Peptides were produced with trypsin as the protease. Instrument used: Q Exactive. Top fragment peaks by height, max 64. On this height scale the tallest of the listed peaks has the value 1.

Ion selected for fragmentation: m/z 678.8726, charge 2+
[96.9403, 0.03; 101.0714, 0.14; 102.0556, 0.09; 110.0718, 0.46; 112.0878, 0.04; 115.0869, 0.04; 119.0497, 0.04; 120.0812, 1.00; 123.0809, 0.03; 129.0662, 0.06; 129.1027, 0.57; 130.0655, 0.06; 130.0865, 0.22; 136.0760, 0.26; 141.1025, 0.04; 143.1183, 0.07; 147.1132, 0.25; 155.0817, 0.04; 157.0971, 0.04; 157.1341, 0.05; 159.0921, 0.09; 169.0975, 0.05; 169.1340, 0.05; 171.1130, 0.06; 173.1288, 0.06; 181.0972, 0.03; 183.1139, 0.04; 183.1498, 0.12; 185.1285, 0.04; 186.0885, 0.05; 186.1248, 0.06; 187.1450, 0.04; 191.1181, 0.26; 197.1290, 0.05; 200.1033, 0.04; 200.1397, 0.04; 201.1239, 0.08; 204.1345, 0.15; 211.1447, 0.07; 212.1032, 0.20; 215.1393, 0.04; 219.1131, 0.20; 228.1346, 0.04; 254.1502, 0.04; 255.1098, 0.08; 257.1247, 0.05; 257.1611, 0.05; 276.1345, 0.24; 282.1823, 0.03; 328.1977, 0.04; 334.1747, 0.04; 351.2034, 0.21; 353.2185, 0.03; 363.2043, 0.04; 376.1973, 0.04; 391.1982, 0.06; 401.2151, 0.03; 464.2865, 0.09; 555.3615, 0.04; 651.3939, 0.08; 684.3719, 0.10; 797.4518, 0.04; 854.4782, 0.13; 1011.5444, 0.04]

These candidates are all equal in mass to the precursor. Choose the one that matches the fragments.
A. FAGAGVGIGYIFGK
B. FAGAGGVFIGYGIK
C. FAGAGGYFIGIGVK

Best fit: A

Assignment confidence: high
What each peak is: 101.0714 (int AG-CO), 120.0812 (F immonium), 129.0662 (int AG), 129.1027 (y1-H2O), 130.0865 (y1-NH3), 136.0760 (Y immonium), 143.1183 (int GI-CO), 147.1132 (y1), 157.0971 (int GV), 171.1130 (int GI), 186.0885 (int GAG), 186.1248 (y2-H2O), 191.1181 (a2), 200.1033 (int AGA), 204.1345 (y2), 219.1131 (b2), 228.1346 (int AGV), 257.1247 (int AGAG), 276.1345 (b3), 334.1747 (y3-NH3), 351.2034 (y3), 391.1982 (int GIGY), 464.2865 (y4), 684.3719 (y6), 797.4518 (y7), 854.4782 (y8)